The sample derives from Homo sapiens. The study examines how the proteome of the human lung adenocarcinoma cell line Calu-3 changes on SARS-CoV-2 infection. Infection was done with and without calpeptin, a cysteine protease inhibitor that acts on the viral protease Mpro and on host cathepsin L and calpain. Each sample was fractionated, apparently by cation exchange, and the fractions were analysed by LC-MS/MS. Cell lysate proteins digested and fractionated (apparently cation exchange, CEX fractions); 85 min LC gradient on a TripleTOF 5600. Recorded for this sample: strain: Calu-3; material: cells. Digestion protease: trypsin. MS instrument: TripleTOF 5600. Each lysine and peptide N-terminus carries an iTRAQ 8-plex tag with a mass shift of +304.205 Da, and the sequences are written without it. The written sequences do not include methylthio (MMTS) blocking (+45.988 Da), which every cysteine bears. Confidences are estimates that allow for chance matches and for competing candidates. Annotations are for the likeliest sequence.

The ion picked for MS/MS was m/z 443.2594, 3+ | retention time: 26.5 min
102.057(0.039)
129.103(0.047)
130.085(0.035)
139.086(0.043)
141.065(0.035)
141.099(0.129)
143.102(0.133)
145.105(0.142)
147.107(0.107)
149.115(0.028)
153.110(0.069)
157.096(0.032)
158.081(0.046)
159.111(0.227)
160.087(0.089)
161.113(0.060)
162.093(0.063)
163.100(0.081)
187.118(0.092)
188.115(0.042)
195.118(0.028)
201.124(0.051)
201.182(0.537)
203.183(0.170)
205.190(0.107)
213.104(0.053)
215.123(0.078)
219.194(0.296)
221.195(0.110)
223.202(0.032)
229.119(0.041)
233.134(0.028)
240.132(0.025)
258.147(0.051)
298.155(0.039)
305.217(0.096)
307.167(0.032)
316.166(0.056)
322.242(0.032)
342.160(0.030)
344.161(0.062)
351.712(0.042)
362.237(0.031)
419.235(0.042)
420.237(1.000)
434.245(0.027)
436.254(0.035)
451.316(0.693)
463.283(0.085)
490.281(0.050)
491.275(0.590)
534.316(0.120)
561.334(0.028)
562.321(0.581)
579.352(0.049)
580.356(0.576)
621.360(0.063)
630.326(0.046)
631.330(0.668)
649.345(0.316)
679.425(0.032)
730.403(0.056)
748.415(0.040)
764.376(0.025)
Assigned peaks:
  451.316 y1+ +K
  580.356 y2+ +E
  679.425 y3+ +V
  420.237 b1+ +D
  491.275 b2+ +A
  562.321 b3+ +A
  649.345 b4+ +S
  748.415 b5+ +V
  631.330 b4-H2O+
  730.403 b5-H2O+
  463.283 a2+
  534.316 a3+
  201.124 VE-CO internal
  229.119 VE internal
Sequence: DAASVEK - almost certain
Modified residues: only the fixed ones; Elemental formula: C43[13C]14H98N14[15N]2O19; Calculated mass: 1326.7605 Da; Precursor mass error: -3.1 ppm; Bond coverage: 6 of 6; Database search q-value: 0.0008; Protein: Heterogeneous nuclear ribonucleoprotein A/B (HNRNPAB, Q99729); Position in protein: 119-125